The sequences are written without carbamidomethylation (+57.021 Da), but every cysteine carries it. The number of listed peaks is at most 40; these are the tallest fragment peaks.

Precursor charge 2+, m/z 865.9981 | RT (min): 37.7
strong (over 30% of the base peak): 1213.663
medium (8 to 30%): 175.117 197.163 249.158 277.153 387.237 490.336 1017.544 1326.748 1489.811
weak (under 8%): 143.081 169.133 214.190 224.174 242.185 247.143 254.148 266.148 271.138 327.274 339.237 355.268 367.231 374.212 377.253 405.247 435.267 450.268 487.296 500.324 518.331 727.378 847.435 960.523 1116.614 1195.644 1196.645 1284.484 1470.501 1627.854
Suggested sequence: KLYLPVGITMQLAQR
Posterior probability: 99%
PTMs: none | Theoretical neutral mass: 1729.9913 Da | Cleavages seen: 10 of 14 | Protein: DNA topoisomerase 1 (topA, A5FIU3) | Location: 261-275
Annotation: y1 (175.117), a2 (214.190), b2-H2O (224.174), b2 (242.185), internal LY-CO (249.158), internal PVG (254.148), internal LY (277.153), internal LPVG (367.231), y3 (374.212), a3 (377.253), b3-H2O (387.237), b3 (405.247), y4 (487.296), a4 (490.336), b4-H2O (500.324), b4 (518.331), y7 (847.435), y8 (960.523), y9 (1017.544), y10 (1116.614), y11-H2O (1195.644), y11-NH3 (1196.645), y11 (1213.663), y12 (1326.748), y13 (1489.811)

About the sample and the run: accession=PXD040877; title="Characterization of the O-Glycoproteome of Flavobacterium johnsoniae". The sample under study is from Flavobacterium johnsoniae UW101. Digestion of the proteins employed trypsin. Acquisition was done on Orbitrap Fusion Lumos.